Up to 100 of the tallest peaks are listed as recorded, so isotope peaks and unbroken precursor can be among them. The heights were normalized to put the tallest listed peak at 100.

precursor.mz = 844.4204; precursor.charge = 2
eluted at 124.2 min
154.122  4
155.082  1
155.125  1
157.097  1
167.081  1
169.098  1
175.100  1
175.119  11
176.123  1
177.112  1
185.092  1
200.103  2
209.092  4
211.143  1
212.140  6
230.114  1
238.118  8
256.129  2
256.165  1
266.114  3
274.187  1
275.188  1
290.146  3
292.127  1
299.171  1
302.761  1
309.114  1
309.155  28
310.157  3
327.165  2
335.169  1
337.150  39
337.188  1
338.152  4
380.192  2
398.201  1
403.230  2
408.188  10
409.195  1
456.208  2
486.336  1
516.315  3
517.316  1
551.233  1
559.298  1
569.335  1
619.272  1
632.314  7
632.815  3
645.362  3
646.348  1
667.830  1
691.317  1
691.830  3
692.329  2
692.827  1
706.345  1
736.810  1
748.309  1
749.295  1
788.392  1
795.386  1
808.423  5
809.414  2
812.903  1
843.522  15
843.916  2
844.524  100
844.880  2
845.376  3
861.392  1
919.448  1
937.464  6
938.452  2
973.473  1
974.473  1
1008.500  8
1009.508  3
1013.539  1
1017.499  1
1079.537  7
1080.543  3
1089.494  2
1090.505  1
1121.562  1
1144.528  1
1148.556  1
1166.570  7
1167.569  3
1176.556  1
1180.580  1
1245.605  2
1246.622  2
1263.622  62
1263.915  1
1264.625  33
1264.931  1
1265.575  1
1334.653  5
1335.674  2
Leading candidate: QPGAAPSAAEYELIDR
Probability: 99%
Also possible: none close
Calculated monoisotopic mass: 1686.8213 Da | Precursor error: +2.9 ppm | Bonds covered: 12 of 15 | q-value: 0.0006 | Source protein: SM/Sec1-family protein (CHLRE_07g333950v5, A0A2K3DK28) | Neutral mass: 1686.826 Da | Residues the ladder does not order: Q1-A4
Identified fragments: 175.119 [y1], 290.146 [y2], 403.230 [y3], 516.315 [y4], 645.362 [y5], 808.423 [y6], 937.464 [y7], 1008.500 [y8], 1079.537 [y9], 1166.570 [y10], 1263.622 [y11], 632.314 [y11(2+)], 1334.653 [y12], 667.830 [y12(2+)], 919.448 [y7-H2O], 1148.556 [y10-H2O], 1245.605 [y11-H2O], 209.092 [b2-NH3], 266.114 [b3-NH3], 337.150 [b4-NH3], 408.188 [b5-NH3], 155.082 [int. PG], 157.097 [int. PS-CO], 167.081 [int. PS-H2O], 169.098 [int. AP], 185.092 [int. PS], 200.103 [int. GAA], 230.114 [int. SAA], 238.118 [int. APS-H2O], 256.129 [int. APS], 327.165 [int. AAPS], 456.208 [int. PSAAE], 619.272 [int. PSAAEY], 176.123 [y1 13C], 338.152 [b4-NH3 13C], 409.195 [b5-NH3 13C], 517.316 [y4 13C], 632.815 [y11(2+) 13C], 1009.508 [y8 13C], 1080.543 [y9 13C], 1167.569 [y10 13C], 1264.625 [y11 13C]

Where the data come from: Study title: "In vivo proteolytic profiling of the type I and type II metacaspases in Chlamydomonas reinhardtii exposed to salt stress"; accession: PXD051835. Taxonomy: Chlamydomonas reinhardtii. Cell lysis, protein N-termini and lysines butyrylated with light (wild type) or heavy 13C4 (mutant) NHS-butyrate, 1:1 mixing, ArgC-like trypsin digestion, SCX N-terminal peptide enrichment, methionine oxidation; nanoLC C18, Q Exactive HF DDA top-8. Conditions of this sample: material: cells; extract: N-terminal peptides enriched by strong cation exchange; mix: wild type (light label) and metacaspase mutant (heavy label). Peptides were generated by digestion with trypsin. Mass spectrometer: Q Exactive HF. Fragmentation method: HCD.